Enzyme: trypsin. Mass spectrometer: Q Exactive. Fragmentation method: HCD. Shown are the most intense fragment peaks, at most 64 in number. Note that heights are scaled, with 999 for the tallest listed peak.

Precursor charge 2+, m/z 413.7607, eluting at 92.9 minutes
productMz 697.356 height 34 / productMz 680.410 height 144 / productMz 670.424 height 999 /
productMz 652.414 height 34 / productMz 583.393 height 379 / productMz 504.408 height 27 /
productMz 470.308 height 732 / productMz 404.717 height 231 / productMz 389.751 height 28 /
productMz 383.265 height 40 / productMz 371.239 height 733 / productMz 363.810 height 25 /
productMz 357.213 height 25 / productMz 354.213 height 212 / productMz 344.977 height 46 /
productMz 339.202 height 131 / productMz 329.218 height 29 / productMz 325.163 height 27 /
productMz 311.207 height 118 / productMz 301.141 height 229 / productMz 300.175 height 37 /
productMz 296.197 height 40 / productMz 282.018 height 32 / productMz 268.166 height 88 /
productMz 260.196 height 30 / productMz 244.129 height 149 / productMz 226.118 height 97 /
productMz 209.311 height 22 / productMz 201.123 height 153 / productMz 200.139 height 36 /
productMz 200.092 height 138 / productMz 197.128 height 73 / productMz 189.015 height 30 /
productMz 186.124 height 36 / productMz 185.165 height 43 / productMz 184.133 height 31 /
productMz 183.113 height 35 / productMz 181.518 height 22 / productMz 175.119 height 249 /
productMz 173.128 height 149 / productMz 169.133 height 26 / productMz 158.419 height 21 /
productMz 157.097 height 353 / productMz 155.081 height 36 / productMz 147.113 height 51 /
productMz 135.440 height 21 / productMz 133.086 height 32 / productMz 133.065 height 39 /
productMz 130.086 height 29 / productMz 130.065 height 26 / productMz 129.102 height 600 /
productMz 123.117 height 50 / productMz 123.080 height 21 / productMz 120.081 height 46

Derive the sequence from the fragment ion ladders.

The precursor at m/z 413.7607, charge 2+, has a neutral mass of 825.507 Da.

y ladder from the C-terminus, baseline water + proton = 19.018:
y1 175.119: +156.101 = R
y3 371.239: +196.120 = a gap, perhaps P + V
y4 470.308: +99.069 = V
y5 583.393: +113.085 = L/I
y6 670.424: +87.031 = S
From the final y ion to the full peptide (MH+): 156.09 = a gap, perhaps R, or G + V

b series, N-terminal residue first, counted from a proton (1.007):
b(n) 157.097: +156.090 = a gap, perhaps R, or G + V
b(n) 244.129: +87.032 = S
b(n) 357.213: +113.084 = L/I

The steps fix <gap 156.090>SLV<gap 196.120>R, where a mass stands for residues that they leave open. Leu and Ile weigh the same, so both are written L.

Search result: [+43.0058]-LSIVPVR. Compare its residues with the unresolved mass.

[+43.0058]-L weighs 156.090, for the gap of 156.090.
PV weighs 196.121, for the gap of 196.120.
Total: 825.507 Da calculated, 825.507 Da from the precursor.

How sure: 0.85
Fragment assignments: y6 (670.424); y3 (371.239); y4 (470.308); a1 (129.102); y5 (583.393); b1 (157.097); y1 (175.119); y3-NH3 (354.213); internal SI (201.123); internal SI-CO (173.128); b2 (244.129); b3-H2O (339.202); b2-H2O (226.118); internal VP (197.128); internal VPV (296.197); internal SI-H2O (183.113); a3 (329.218); internal VP-CO (169.133); b3 (357.213)